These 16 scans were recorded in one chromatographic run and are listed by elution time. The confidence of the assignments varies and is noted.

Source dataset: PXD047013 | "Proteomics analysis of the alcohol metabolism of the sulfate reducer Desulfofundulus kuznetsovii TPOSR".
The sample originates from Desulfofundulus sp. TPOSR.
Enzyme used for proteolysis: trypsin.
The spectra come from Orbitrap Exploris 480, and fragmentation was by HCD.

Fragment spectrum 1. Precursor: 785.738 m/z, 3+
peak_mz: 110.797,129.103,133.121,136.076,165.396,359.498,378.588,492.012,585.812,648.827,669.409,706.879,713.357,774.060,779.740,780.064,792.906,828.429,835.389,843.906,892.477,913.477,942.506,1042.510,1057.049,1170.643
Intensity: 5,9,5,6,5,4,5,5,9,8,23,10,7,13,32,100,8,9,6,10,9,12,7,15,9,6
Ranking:
- QNTEVKAGDNKKEEDGPQIVR 90%
Ions assigned:
- y(10)^2, 585.812
- b(12)-NH3^2, 648.827
- y(6), 669.409
- y(12)^2, 706.879
- b(13)-NH3^2, 713.357
- precursor-H2O^3, 779.740
- precursor-NH3^3, 780.064
- y(14)^2, 792.906
- b(8), 828.429
- b(15)-NH3^2, 835.389
- b(15)^2, 843.906
- y(16)^2, 892.477
- y(8), 913.477
- y(9), 1042.510
- y(19)^2, 1057.049

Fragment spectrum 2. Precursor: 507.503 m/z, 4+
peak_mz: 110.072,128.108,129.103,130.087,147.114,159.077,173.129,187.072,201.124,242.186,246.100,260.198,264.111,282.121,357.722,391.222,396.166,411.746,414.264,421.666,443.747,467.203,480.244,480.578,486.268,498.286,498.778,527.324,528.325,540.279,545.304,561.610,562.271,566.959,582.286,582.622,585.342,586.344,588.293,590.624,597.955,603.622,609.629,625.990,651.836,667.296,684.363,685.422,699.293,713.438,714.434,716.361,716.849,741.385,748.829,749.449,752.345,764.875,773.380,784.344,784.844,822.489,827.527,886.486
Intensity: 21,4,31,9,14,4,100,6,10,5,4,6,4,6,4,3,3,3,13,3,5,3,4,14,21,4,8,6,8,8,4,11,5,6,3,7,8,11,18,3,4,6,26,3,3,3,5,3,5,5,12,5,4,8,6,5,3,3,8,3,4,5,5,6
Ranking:
- SLGSHNANNM(+15.99)VHATM(+15.99)VALK 90%
Ions assigned:
- H immonium, 110.072
- y(1)-H2O, 129.103
- y(1)-NH3, 130.087
- y(1), 147.114
- a(2), 173.129
- b(2), 201.124
- y(2)-H2O, 242.186
- y(2), 260.198
- internal-GSH-H2O, 264.111
- internal-GSH, 282.121
- internal-GSHN, 396.166
- y(8)-CH4SO^2, 411.746
- y(8)^2, 443.747
- y(15)^3, 561.610
- y(16)^3, 590.624
- y(17)^3, 609.629
- y(13)-CH4SO^2, 684.363
- y(13)^2, 716.361
- y(14)-CH4SO^2, 741.385
- y(14)-NH3^2, 764.875
- y(14)^2, 773.380
- y(8)-CH4SO, 822.489
- y(8), 886.486

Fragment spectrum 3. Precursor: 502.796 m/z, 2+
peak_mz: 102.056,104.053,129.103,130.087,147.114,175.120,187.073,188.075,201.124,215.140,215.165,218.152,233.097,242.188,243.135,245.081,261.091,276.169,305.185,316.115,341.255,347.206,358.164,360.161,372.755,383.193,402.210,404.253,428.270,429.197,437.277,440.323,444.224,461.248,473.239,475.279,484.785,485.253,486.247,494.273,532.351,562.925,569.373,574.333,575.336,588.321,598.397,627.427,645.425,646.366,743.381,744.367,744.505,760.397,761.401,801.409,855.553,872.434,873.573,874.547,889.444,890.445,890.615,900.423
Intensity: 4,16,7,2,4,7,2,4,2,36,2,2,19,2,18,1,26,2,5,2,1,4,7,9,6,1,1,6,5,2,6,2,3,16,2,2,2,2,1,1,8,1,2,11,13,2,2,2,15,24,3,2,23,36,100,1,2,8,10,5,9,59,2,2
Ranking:
- MEVLKVSAK 99%
Ions assigned:
- E immonium, 102.056
- M immonium, 104.053
- y(1)-H2O, 129.103
- y(1)-NH3, 130.087
- y(1), 147.114
- y(2)-NH3, 201.124
- y(2), 218.152
- a(2), 233.097
- b(2), 261.091
- y(3), 305.185
- internal-VLK, 341.255
- b(3), 360.161
- y(7)^2, 372.755
- y(4), 404.253
- y(8)-H2O^2, 428.270
- y(8)^2, 437.277
- internal-VLKV, 440.323
- b(4), 473.239
- y(5), 532.351
- y(6)-H2O, 627.427
- y(6), 645.425
- y(7), 744.505
Likely also present: IEDALNATR, 2+, precursor 501.76. Ions: y(1) 175.120, b(2) 243.135, y(2) 276.169, y(3) 347.206, b(3) 358.164, y(4) 461.248, y(5) 574.333, y(7) 760.397, y(8) 889.444

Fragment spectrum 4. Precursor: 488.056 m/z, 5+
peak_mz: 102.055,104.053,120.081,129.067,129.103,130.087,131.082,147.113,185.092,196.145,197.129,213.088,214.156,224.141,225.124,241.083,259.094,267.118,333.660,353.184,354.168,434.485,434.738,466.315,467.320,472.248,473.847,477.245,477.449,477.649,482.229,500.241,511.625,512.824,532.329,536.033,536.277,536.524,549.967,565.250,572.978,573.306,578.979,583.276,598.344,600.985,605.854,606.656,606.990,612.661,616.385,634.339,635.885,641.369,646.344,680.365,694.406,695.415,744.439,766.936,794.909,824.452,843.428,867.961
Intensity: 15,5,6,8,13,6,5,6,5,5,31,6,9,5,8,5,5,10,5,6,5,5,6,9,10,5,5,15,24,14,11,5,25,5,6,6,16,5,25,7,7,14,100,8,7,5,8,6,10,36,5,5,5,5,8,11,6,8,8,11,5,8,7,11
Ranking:
- QIEETTSDFDREKLQERLAK 90%
Ions assigned:
- E immonium, 102.055
- F immonium, 120.081
- y(1)-H2O, 129.103
- y(1)-NH3, 130.087
- y(1), 147.113
- a(2), 214.156
- b(2)-H2O, 224.141
- b(2)-NH3, 225.124
- internal-EE-H2O, 241.083
- internal-EE, 259.094
- b(3)-H2O, 353.184
- b(3)-NH3, 354.168
- b(4)-H2O, 482.229
- b(4), 500.241
- y(12)^3, 511.625
- y(13)^3, 549.967
- y(14)^3, 578.979
- b(5)-H2O, 583.276
- y(15)^3, 612.661
- y(5), 616.385
- y(10)^2, 635.885
- y(16)^3, 646.344
- y(6), 744.439
- y(12)^2, 766.936
- y(13)^2, 824.452
- y(14)^2, 867.961

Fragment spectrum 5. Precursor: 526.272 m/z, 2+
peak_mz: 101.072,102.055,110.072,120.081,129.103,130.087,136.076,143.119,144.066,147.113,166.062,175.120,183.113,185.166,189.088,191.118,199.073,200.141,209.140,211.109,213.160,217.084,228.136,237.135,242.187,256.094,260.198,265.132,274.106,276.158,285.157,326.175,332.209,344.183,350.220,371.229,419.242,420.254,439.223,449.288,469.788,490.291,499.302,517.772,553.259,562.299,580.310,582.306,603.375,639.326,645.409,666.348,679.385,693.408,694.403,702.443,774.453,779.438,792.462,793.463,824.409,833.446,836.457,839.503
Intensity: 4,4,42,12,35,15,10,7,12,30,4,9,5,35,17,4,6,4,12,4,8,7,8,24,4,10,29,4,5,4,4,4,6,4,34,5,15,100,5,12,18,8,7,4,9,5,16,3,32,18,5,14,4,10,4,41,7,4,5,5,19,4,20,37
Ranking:
- LNGQGYPFR 90%
Ions assigned:
- Q immonium, 101.072
- F immonium, 120.081
- Y immonium, 136.076
- y(1), 175.120
- a(2), 200.141
- b(2)-NH3, 211.109
- b(2), 228.136
- b(3), 285.157
- y(3), 419.242
- y(4), 582.306
- y(5), 639.326
- y(7), 824.409

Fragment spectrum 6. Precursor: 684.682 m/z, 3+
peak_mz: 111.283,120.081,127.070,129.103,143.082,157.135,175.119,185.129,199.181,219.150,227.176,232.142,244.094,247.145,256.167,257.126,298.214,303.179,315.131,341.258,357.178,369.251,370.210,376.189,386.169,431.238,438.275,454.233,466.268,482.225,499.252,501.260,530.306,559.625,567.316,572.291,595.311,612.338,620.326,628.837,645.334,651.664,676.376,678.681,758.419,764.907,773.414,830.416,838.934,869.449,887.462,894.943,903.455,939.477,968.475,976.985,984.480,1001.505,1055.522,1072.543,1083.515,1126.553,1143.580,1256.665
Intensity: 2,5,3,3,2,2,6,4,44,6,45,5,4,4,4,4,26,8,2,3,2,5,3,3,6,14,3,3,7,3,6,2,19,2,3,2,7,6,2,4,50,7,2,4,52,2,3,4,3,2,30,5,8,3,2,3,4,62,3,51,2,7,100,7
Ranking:
- VFEMNIGRTGLSESEARR 90%
Ions assigned:
- F immonium, 120.081
- y(1), 175.119
- a(2), 219.150
- b(2), 247.145
- b(3), 376.189
- y(15)^3, 559.625
- y(17)^3, 651.664
- precursor-H2O^3, 678.681
- y(14)-NH3^2, 764.907
- y(14)^2, 773.414
- y(15)-NH3^2, 830.416
- y(15)^2, 838.934
- y(16)-NH3^2, 894.943
- y(16)^2, 903.455
- b(17)^2, 939.477
- y(17)-NH3^2, 968.475
- y(17)^2, 976.985
Likely also present: ILAANEIDVQAGR, 2+, precursor 685.38. Ions: b(2) 227.176, y(2) 232.142, b(3) 298.214, y(3) 303.179, b(4) 369.251, y(4) 431.238, y(5) 530.306, b(6) 612.338, y(6) 645.334, y(7) 758.419, y(8) 887.462, y(9) 1001.505, y(10) 1072.543, y(11) 1143.580, y(12) 1256.665

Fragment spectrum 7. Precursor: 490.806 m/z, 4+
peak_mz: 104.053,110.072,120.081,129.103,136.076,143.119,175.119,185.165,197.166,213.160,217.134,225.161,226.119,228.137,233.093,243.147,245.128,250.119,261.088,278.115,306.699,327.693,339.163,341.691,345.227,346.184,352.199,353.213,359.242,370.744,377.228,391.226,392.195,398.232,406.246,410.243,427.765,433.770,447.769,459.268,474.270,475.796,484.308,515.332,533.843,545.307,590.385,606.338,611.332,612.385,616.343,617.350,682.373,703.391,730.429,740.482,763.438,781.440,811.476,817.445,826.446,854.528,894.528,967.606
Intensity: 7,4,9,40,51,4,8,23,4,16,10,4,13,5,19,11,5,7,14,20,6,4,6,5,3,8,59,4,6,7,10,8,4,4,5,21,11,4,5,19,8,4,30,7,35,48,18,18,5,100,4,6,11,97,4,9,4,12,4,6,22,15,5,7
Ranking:
- MKHTLAVLVLNKPGVLAR 99%
Ions assigned:
- M immonium, 104.053
- H immonium, 110.072
- y(1), 175.119
- y(6)^2, 306.699
- b(6)^2, 341.691
- internal-HTL, 352.199
- y(3), 359.242
- y(7)^2, 370.744
- b(7)^2, 391.226
- y(8)^2, 427.765
- b(8)^2, 447.769
- y(9)-NH3^2, 475.796
- y(9)^2, 484.308
- y(5), 515.332
- y(10)^2, 533.843
- y(11)^2, 590.385
- b(5), 611.332
- y(6), 612.385
- b(6), 682.373
- y(7), 740.482
- b(7)-H2O, 763.438
- b(7), 781.440
- y(8), 854.528
- b(8), 894.528
- y(9), 967.606

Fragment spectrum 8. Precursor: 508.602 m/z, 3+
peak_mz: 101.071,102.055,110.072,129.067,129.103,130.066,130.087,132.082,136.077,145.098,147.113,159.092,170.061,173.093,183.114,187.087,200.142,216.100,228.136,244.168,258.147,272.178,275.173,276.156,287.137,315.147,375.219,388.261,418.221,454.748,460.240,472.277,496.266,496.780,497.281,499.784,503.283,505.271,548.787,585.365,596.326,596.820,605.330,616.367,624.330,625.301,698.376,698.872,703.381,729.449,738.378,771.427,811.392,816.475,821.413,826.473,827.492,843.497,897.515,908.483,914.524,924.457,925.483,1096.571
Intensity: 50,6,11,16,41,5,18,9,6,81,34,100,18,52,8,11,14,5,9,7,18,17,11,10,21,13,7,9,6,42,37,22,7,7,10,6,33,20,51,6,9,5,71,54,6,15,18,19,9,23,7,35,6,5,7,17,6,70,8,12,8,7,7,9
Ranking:
- GAWLSTHGELPVEK 99%
Ions assigned:
- a(2), 101.071
- E immonium, 102.055
- H immonium, 110.072
- b(2), 129.067
- y(1)-H2O, 129.103
- y(2)-NH3^2, 130.066
- y(1)-NH3, 130.087
- y(1), 147.113
- W immonium, 159.092
- y(2)-H2O, 258.147
- y(2), 276.156
- b(3), 315.147
- y(8)^2, 454.748
- y(4), 472.277
- y(9)-H2O^2, 496.266
- y(9)^2, 505.271
- y(10)^2, 548.787
- y(5), 585.365
- y(11)-H2O^2, 596.326
- y(11)-NH3^2, 596.820
- y(11)^2, 605.330
- y(12)^2, 698.376
- y(12)^2 iso1, 698.872
- y(7), 771.427
- y(8), 908.483
- y(10), 1096.571
Likely also present: TANLLDLQK, 2+, precursor 508.30. Ions: b(2) 173.093, y(2) 275.173, b(3) 287.137, y(4) 503.283, y(5) 616.367, y(6) 729.449, y(7) 843.497

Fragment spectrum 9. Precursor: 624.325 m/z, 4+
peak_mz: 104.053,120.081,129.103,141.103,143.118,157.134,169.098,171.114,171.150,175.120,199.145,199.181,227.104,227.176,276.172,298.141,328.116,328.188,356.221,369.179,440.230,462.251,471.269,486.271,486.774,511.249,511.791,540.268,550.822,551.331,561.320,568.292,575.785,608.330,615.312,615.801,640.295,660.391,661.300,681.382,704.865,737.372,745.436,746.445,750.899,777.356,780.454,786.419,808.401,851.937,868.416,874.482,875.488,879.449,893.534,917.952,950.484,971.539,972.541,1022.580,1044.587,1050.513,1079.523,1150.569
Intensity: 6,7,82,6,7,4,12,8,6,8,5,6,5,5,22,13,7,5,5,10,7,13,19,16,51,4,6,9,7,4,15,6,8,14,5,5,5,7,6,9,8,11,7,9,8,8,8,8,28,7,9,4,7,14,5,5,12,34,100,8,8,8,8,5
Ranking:
- KAKEYM(+15.99)DKGELVPDDVVVGMVR 70%
- KAKEYM(+15.99)DKGELVDPDVVVGMVR 20%
Ions assigned, taking the likeliest candidate:
- M immonium, 104.053
- y(1), 175.120
- y(4), 462.251
- y(5), 561.320
- y(6), 660.391
- b(12)^2, 704.865
- b(15)^2, 868.416
- y(8), 874.482
- b(16)^2, 917.952
Likely also present: ILELVLQHGAR, 2+, precursor 624.88. Ions: b(2) 227.176, b(3) 356.221, y(6) 681.382, y(7) 780.454, y(8) 893.534, y(9) 1022.580

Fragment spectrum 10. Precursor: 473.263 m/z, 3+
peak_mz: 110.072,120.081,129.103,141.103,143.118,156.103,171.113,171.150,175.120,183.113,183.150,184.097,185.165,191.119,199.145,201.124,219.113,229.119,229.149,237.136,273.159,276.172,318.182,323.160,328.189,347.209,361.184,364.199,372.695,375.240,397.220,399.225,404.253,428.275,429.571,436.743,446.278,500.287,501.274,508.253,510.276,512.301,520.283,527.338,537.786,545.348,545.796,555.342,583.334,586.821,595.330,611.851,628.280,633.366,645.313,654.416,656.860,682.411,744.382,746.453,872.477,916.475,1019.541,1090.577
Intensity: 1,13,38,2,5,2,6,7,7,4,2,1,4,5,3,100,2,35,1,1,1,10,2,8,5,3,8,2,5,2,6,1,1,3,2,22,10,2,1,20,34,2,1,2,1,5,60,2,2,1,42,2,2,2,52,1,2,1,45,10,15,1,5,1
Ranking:
- DLVAFKVHFGER 90%
Ions assigned:
- H immonium, 110.072
- F immonium, 120.081
- internal-VA-CO, 143.118
- internal-VA, 171.113
- y(1), 175.120
- internal-AF-CO, 191.119
- a(2), 201.124
- internal-AF, 219.113
- b(2), 229.119
- internal-VH, 237.136
- internal-FK, 276.172
- internal-VAF, 318.182
- y(5)^2, 323.160
- b(3), 328.189
- internal-AFK, 347.209
- y(3), 361.184
- y(9)^3, 364.199
- y(6)^2, 372.695
- internal-FKV, 375.240
- y(10)^3, 397.220
- b(4), 399.225
- y(7)^2, 436.743
- internal-VAFK, 446.278
- y(8)-H2O^2, 501.274
- y(4), 508.253
- y(8)^2, 510.276
- internal-FKVH, 512.301
- y(9)^2, 545.796
- y(10)-NH3^2, 586.821
- y(10)^2, 595.330
- y(5)-NH3, 628.280
- y(5), 645.313
- y(6), 744.382
- y(7), 872.477
- y(8), 1019.541
- y(9), 1090.577

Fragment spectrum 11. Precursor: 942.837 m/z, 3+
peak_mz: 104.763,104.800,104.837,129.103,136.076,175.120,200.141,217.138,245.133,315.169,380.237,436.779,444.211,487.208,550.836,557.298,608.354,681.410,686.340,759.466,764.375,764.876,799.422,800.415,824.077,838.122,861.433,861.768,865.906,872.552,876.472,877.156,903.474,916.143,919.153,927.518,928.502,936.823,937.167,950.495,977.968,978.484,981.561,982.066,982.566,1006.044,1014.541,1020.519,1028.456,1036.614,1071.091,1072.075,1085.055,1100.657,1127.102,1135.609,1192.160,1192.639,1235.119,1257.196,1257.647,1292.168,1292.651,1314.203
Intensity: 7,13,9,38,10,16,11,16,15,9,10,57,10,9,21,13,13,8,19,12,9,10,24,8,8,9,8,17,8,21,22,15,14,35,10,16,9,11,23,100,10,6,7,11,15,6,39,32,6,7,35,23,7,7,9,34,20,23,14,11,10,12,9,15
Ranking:
- AKDELEIKPFTSHDDLDIPAFLRR 99%
Ions assigned:
- y(1), 175.120
- b(2), 200.141
- b(3), 315.169
- y(6)^2, 380.237
- y(7)^2, 436.779
- b(4), 444.211
- internal-DELE, 487.208
- y(9)^2, 550.836
- b(5), 557.298
- y(10)^2, 608.354
- b(6), 686.340
- y(6), 759.466
- b(7), 799.422
- y(21)^3, 838.122
- y(7), 872.552
- y(23)^3, 919.153
- b(8), 927.518
- precursor-H2O^3, 936.823
- precursor-NH3^3, 937.167
- y(16)^2, 950.495
- b(17)^2, 977.968
- y(17)^2, 1014.541
- y(18)^2, 1071.091
- y(9), 1100.657
- y(19)-NH3^2, 1127.102
- y(19)^2, 1135.609
- y(20)^2, 1192.160

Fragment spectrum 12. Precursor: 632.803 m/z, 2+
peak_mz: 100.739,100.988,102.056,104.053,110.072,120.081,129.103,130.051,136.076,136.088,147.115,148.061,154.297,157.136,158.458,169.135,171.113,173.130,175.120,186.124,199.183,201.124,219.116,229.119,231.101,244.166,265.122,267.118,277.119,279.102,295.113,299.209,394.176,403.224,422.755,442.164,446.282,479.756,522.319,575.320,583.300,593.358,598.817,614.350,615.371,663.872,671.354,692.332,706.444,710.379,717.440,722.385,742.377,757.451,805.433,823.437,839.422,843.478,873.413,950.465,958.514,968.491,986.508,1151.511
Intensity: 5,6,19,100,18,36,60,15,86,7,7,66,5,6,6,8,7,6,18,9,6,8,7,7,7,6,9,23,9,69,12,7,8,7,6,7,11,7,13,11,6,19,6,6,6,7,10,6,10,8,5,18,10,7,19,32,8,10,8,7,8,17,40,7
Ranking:
- IGKFEFTYME 99%
Ions assigned:
- E immonium, 102.056
- M immonium, 104.053
- F immonium, 120.081
- y(1)-H2O, 130.051
- Y immonium, 136.076
- y(1), 148.061
- b(2), 171.113
- internal-GK, 186.124
- internal-YM-CO, 267.118
- internal-FE, 277.119
- y(2), 279.102
- internal-YM, 295.113
- b(3), 299.209
- y(3), 442.164
- b(4), 446.282
- b(5), 575.320
- b(6), 722.385
- b(7)-H2O, 805.433
- b(7), 823.437
- b(8)-H2O, 968.491
- b(8), 986.508
- y(9), 1151.511

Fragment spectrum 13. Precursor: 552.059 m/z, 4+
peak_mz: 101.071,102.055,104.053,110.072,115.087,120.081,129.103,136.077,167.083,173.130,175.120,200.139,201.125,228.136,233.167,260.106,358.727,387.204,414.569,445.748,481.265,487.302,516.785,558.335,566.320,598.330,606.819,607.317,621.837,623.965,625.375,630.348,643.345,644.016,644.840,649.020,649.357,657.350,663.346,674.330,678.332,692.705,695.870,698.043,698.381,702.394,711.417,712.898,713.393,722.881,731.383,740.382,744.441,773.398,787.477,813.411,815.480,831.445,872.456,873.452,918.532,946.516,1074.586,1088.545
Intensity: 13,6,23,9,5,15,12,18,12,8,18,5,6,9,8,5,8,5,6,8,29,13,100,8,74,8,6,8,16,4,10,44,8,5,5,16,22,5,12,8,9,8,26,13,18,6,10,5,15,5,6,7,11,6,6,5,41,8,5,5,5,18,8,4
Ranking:
- LFVRDIAMQVAAARPEYVR 99%
Ions assigned:
- Q immonium, 101.071
- E immonium, 102.055
- M immonium, 104.053
- F immonium, 120.081
- Y immonium, 136.077
- y(1), 175.120
- internal-QV-CO, 200.139
- internal-QV, 228.136
- a(2), 233.167
- internal-MQ, 260.106
- y(7)^2, 445.748
- y(8)^2, 481.265
- y(9)^2, 516.785
- y(10)^2, 566.320
- y(11)-NH3^2, 621.837
- y(11)^2, 630.348
- y(17)^3, 649.020
- b(12)-H2O^2, 649.357
- y(5), 663.346
- y(12)^2, 695.870
- y(18)^3, 698.043
- y(18)^3 iso1, 698.381
- y(13)-NH3^2, 722.881
- y(13)^2, 731.383
- b(6), 744.441
- b(7), 815.480
- y(7)-NH3, 873.452
- a(8), 918.532
- b(8), 946.516
- b(9), 1074.586

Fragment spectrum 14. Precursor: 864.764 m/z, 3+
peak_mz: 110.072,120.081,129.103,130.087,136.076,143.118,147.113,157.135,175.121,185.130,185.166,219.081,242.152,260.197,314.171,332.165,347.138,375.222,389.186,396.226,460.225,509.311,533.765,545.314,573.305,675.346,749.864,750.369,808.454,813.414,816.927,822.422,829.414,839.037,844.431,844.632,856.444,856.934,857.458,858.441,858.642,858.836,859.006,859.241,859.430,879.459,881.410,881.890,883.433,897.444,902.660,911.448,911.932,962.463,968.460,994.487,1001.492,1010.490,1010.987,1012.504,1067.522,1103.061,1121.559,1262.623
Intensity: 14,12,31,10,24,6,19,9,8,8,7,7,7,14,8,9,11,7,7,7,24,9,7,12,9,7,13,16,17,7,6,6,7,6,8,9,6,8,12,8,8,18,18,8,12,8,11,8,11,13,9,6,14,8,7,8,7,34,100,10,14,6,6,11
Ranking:
- LGAM(+15.99)AIPTGPGNTEKQMEMMIDLK 90%
Ions assigned:
- y(1)-H2O, 129.103
- y(1)-NH3, 130.087
- a(2), 143.118
- y(1), 147.113
- b(3), 242.152
- y(2), 260.197
- y(3), 375.222
- b(4), 389.186
- b(5)-CH4SO, 396.226
- b(5), 460.225
- b(6)-CH4SO, 509.311
- a(6), 545.314
- b(6), 573.305
- y(16)^2, 911.448
- y(18)-H2O^2, 1001.492
- y(8), 1010.490

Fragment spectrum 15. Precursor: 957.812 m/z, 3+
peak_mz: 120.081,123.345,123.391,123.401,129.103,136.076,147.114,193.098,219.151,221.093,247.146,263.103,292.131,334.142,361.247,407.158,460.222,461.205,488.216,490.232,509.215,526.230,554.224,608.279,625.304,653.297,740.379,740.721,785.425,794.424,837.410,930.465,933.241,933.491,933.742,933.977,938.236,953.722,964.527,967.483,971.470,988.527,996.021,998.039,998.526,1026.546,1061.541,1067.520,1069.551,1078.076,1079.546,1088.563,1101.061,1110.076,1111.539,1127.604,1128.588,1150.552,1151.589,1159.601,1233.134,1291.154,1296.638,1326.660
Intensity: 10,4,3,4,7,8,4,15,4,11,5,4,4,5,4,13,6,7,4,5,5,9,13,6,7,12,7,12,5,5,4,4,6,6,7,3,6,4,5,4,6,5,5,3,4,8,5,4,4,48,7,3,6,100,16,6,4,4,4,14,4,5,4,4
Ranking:
- GYADFVPMGASTIPLRGSEDIM(+15.99)WTIK 85%
Ions assigned:
- F immonium, 120.081
- y(1)-H2O, 129.103
- Y immonium, 136.076
- y(1), 147.114
- a(2), 193.098
- internal-FV-CO, 219.151
- b(2), 221.093
- internal-FV, 247.146
- internal-DF, 263.103
- b(3), 292.131
- internal-ADF, 334.142
- y(3), 361.247
- b(4), 407.158
- a(5), 526.230
- b(5), 554.224
- a(6), 625.304
- b(6), 653.297
- y(18)^2, 996.021
- y(19)^2, 1061.541
- y(20)-CH4SO^2, 1078.076
- y(20)-H2O^2, 1101.061
- y(20)^2, 1110.076
- y(21)-CH4SO^2, 1127.604
- y(21)^2, 1159.601
- y(22)^2, 1233.134

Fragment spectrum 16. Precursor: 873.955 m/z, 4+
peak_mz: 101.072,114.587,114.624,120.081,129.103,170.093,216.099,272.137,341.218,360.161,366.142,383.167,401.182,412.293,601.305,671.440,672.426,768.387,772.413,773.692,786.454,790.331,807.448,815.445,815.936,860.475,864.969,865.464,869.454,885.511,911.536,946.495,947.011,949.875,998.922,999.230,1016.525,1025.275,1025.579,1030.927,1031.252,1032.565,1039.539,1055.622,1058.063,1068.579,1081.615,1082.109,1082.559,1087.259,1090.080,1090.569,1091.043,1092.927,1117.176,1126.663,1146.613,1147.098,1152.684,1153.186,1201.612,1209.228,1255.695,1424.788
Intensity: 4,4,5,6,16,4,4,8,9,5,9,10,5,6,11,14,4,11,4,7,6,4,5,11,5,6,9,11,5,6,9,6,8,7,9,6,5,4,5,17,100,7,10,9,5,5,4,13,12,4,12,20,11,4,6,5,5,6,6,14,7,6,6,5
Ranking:
- VKALPDGMGFNALTGEYVNM(+15.99)IEAGIVDPAKVTR 90%
Ions assigned:
- F immonium, 120.081
- b(4), 412.293
- b(12)^2, 601.305
- y(7), 786.454
- y(15)^2, 815.445
- y(16)^2, 864.969
- y(16)^2 iso1, 865.464
- b(9), 869.454
- y(8), 885.511
- y(17)^2, 946.495
- b(10), 1016.525
- y(19)^2, 1039.539
- y(10), 1055.622
- y(11), 1126.663
- y(21)^2, 1146.613
- b(12), 1201.612
- y(12), 1255.695